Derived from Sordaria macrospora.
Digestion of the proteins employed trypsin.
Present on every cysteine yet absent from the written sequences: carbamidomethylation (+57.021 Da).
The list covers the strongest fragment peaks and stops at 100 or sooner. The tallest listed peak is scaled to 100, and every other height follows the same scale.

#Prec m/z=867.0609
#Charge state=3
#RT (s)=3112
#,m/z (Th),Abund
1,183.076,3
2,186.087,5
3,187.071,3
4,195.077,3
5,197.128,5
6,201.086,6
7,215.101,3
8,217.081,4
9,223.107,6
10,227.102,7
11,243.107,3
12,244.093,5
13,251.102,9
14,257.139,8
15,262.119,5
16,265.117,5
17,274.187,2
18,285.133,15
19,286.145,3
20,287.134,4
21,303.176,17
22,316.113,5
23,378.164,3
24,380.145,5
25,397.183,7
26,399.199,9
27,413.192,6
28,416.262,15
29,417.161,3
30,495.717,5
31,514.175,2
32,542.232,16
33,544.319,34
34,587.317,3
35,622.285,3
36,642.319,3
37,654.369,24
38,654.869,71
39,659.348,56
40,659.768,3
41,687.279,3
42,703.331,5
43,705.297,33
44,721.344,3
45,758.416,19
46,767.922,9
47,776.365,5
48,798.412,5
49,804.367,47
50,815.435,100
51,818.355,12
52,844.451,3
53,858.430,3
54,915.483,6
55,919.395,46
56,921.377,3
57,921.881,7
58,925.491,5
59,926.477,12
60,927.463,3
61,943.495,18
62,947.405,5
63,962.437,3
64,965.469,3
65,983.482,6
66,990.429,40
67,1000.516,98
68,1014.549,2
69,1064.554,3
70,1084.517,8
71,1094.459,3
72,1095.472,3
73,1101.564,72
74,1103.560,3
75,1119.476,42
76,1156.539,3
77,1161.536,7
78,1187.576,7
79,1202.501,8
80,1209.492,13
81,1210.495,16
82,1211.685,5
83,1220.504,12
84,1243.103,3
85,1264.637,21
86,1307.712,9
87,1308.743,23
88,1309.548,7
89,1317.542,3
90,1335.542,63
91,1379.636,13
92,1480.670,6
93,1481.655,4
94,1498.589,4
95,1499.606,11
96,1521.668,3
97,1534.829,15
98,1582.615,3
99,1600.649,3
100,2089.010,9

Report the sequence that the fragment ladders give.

The precursor is at m/z 867.0609, its charge is 3+, and its neutral mass is 2598.161 Da.

y ladder as read from the C-terminus, with water plus a proton (19.018) as the base:
y2 303.176: +284.158 = a gap consistent with Q + R
y3 416.262: +113.086 = L/I
y4 544.319: +128.057 = Q
y5 659.348: +115.029 = D
y6 758.416: +99.068 = V
y7 815.435: +57.019 = G
y8 943.495: +128.060 = Q
y9 1000.516: +57.021 = G
y10 1101.564: +101.048 = T
y11 1264.637: +163.073 = Y
From the last y ion up to MH+: 1334.53 = a gap, not read here

With a proton (1.007) as the starting point, the b ladder from the N-terminus reads:
b2 285.133: +284.126 = a gap consistent with F + H
b(n) 413.192: +128.059 = a gap consistent with Q, or A + G
b(n) 542.232: +129.040 = E
b(n) 705.297: +163.065 = Y
b(n) 804.367: +99.070 = V
b(n) 919.395: +115.028 = D
b(n) 990.429: +71.034 = A
b(n) 1119.476: +129.047 = E
b(n) 1335.542: +216.066 = a gap consistent with D + T, or E + S
b(n) 1498.589: +163.047 = Y

These steps get as far as <284.126><128.059>EYVDAE<216.066>YTGQGVDQL<284.158>, leaving the gaps open. Leu and Ile weigh the same, so both are written L.

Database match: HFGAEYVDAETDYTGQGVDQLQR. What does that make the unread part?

The gap of 284.126 is HF, calculated 284.127.
The gap of 128.059 is GA, calculated 128.059.
The gap of 216.066 is TD, calculated 216.075.
The gap of 284.158 is QR, calculated 284.160.
Its calculated mass is 2598.162 Da, and the precursor gives 2598.161.

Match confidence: very strong
Labelled peaks: y(7)+ 815.435, y(9)+ 1000.516, y(10)+ 1101.564, b(12)+ 1335.542, y(5)+ 659.348, b(7)+ 804.367, b(8)+ 919.395, b(10)+ 1119.476, b(9)+ 990.429, y(4)+ 544.319, b(6)+ 705.297, y(11)+ 1264.637, y(6)+ 758.416, y(8)+ 943.495, y(2)+ 303.176, b(5)+ 542.232, b(2)+ 285.133, y(3)+ 416.262, y(12)+ 1379.636, y(8)-NH3+ 926.477, b(11)+ 1220.504, y(10)-NH3+ 1084.517, a(2)+ 257.139, b(11)-H2O+ 1202.501, y(9)-NH3+ 983.482, int(AE) 201.086, b(4)+ 413.192, y(8)-H2O+ 925.491, b(9)++ 495.717, int(GQ) 186.087, int(DQ) 244.093, int(YT) 265.117, int(DAE) 316.113, a(7)+ 776.365, y(7)-NH3+ 798.412, int(TDY) 380.145, int(TD) 217.081, b(13)+ 1498.589, int(TGQ) 287.134, y(2)-NH3+ 286.145, y(5)-NH3+ 642.319, b(6)-H2O+ 687.279, int(DAET) 417.161, int(DA) 187.071, int(YVD) 378.164, b(12)-H2O+ 1317.542, int(VD) 215.101, int(GQG) 243.107, a(9)+ 962.437, int(AE-H2O) 183.076, b(17)++ 921.377
Likely interfering peptide: AQPEPPVVAASVPSEVR (2+), giving y(2)+ 274.187, y(5)+ 587.317, y(8)+ 844.451, y(9)+ 915.483, y(10)+ 1014.549